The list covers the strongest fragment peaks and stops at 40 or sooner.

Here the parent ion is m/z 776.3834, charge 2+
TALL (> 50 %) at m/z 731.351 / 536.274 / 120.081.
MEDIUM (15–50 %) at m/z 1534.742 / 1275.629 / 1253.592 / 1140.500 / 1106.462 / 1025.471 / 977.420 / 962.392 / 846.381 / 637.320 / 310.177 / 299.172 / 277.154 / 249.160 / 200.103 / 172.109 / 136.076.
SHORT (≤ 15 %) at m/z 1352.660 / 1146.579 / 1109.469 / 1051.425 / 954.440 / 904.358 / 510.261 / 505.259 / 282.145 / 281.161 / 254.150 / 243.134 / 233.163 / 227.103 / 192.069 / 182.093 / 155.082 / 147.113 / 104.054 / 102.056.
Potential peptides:
#1 QAVLDAMWTPEYK [90%]
Error: +5.4 ppm
Matched intensity: 46%
Bond coverage: 9 of 12
From protein: NAD-dependent malic enzyme 2 (maeA, P45868)
Residues: 565-577
Measured neutral mass: 1550.752 Da
Residues whose order the peaks leave open: Q1-A2, M7-W8, P10-E11
Identified fragments: y_1 (147.113), y_2 (310.177), y_4 (536.274), y_5 (637.320), y_7 (954.440), y_8 (1025.471), y_9 (1140.500), y_10 (1253.592), y_11 (1352.660), b_2 (200.103), b_3 (299.172), b_2-H2O (182.093), b_3-H2O (281.161), b_3-NH3 (282.145), b_5-NH3 (510.261), a_2 (172.109), int PE (227.103), imm(E) (102.056), imm(M) (104.054), imm(Y) (136.076)

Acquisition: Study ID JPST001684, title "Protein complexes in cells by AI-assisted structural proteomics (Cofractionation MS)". The sample under study is from Bacillus subtilis subsp. subtilis str. 168. Digestion of the proteins employed trypsin. The data come from Q Exactive.